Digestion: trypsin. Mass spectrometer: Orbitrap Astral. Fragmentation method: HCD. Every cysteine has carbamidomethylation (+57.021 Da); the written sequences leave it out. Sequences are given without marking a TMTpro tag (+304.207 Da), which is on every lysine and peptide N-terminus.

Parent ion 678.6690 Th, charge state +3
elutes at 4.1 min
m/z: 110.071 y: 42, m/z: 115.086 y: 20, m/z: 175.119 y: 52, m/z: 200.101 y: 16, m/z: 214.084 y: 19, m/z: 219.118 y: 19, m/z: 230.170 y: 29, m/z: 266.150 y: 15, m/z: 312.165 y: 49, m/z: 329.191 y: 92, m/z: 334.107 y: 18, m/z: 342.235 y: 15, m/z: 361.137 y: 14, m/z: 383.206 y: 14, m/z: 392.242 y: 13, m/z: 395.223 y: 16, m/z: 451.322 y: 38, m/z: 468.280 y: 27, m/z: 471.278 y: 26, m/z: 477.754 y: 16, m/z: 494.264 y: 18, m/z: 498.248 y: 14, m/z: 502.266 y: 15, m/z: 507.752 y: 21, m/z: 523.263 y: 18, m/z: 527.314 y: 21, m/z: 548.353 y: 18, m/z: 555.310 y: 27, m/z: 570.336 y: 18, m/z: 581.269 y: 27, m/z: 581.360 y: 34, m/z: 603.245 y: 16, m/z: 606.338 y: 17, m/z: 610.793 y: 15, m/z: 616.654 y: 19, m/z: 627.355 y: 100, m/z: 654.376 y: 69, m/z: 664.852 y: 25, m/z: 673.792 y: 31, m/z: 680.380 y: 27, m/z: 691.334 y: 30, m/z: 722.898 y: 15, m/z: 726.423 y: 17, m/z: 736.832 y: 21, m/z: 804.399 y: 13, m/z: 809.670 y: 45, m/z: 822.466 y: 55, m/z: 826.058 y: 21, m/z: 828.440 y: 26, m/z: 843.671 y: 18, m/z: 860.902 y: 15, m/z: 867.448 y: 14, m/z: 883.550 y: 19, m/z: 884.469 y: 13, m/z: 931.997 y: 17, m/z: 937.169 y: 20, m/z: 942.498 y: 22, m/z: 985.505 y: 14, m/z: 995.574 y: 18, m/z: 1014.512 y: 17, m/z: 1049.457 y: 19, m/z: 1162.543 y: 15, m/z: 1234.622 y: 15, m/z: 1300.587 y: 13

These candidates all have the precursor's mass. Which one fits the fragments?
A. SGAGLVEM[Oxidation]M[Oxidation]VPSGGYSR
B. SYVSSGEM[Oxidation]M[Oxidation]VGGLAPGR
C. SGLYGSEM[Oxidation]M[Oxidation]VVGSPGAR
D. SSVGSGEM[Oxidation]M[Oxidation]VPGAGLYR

B fits best. b and y ion matches: 2 for A, 10 for B, 3 for C and 2 for D.

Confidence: 99%
Fragment annotation:
y1 +R 175.119
y3 +PG 329.191
y6 +GLA 570.336
y7 +G 627.355
y8 +V 726.423
b1 +S 392.242
b2 +Y 555.310
b3 +V 654.376
b5 +SS 828.440
b7 +GE 1014.512
y3-NH3 312.165
y4-NH3 383.206
b6-H2O 867.448
a2 527.314
GEM[Oxidation] internal 334.107
SSGE internal 361.137